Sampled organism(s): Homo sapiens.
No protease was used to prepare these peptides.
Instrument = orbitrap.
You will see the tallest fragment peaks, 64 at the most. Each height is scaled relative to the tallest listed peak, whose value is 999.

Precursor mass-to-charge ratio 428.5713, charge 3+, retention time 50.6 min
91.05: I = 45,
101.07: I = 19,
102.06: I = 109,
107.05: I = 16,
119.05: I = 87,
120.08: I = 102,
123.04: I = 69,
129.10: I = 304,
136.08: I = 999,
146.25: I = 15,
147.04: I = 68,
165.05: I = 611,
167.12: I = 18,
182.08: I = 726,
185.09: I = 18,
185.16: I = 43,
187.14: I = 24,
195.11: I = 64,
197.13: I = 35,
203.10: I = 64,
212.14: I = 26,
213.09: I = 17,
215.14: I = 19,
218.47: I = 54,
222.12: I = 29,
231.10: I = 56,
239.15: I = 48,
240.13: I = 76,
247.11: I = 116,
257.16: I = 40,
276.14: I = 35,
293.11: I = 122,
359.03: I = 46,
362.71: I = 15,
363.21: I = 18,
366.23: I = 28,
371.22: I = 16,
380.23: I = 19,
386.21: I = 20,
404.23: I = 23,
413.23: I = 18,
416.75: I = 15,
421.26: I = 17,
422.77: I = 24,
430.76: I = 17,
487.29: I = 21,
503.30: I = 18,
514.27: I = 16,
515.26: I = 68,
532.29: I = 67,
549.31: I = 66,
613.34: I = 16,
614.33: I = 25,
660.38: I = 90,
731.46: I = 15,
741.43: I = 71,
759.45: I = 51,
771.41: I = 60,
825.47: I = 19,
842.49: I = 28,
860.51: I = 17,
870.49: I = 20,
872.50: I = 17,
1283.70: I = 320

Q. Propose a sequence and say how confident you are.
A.
1) KQFQKVITEY: strong

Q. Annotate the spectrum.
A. 101.07 imm Q, 102.06 imm E, 120.08 b2-H2O++, 136.08 imm Y, 182.08 y1+, 187.14 int. IT-CO, 197.13 int. IT-H2O, 203.10 int. TE-CO, 213.09 int. TE-H2O, 215.14 int. IT, 231.10 int. TE, 239.15 b2-H2O+, 240.13 b2-NH3+, 257.16 b2+, 276.14 int. QF, 293.11 y2-H2O+, 371.22 b6-H2O++, 380.23 b6++, 386.21 b3-H2O+, 404.23 b3+, 503.30 int. FQKV, 514.27 y8++, 515.26 b4-NH3+, 532.29 b4+, 660.38 b5+, 731.46 a6+, 741.43 b6-H2O+, 759.45 b6+, 1283.70 precursor+

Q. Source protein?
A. Staphylococcal nuclease domain-containing protein 1 (SND1, Q7KZF4), residues 869 to 878.

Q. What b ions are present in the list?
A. b2, b3, b4, b5 and b6.

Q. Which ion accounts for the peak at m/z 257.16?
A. You are looking at b2+ at m/z 257.16, which corresponds to the first 2 residues (KQ), charge 1+.